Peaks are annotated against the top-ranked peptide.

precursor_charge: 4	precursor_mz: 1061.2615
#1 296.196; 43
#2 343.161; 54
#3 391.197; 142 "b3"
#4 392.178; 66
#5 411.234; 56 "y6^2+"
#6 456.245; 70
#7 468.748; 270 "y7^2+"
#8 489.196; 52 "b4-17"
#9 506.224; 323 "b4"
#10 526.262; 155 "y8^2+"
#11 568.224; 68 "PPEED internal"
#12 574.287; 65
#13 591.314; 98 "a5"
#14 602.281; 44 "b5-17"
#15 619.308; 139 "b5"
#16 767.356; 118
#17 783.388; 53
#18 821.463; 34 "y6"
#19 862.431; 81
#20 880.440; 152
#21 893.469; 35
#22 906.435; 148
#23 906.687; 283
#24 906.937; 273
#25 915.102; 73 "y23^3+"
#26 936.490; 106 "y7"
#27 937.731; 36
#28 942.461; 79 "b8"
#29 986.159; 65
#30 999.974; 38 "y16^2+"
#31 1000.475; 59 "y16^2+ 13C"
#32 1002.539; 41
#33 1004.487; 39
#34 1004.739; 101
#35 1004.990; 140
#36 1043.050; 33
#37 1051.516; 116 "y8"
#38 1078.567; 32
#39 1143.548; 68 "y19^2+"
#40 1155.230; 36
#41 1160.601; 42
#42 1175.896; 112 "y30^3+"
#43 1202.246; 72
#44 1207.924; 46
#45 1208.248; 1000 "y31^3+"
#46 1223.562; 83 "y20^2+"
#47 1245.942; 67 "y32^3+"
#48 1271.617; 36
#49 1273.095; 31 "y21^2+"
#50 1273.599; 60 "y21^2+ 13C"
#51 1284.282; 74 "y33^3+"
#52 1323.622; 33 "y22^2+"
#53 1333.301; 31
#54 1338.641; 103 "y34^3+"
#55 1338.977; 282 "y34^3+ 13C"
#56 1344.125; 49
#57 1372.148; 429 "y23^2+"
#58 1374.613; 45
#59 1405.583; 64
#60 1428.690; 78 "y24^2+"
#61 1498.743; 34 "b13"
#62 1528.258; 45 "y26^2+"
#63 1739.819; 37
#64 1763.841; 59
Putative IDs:
#1 NLYDLPPEEDAKIPTVC(+57.02)SSLDQALEYLDN(+0.98)DREFLTR with an M+1 precursor - strong
Formula: C185H286N46O66S
Calculated mass: 4240.0158 Da
Bonds covered: 17 of 35
From protein: Glutamine synthetase (glnA1, Q0K990)
Position in protein: 398-433
Order not shown by the fragments: N1-L2, P7-E8, E9-D10, A11-K12, S18-L20, D21-D28, R31-R36

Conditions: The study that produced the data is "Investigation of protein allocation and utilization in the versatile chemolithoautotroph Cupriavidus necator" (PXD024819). Derived from Cupriavidus necator H16. Experimental condition: strain: H16 (DSM 428); genome: GCA_000009285.2; material: whole cells; setting: chemostat steady state; medium: minimal medium, ammonium limitation (fructose carbon source); dilution rate: 0.20 per hour. Peptides were generated by digestion with trypsin. Fragmentation by HCD; spectra measured on Q Exactive HF.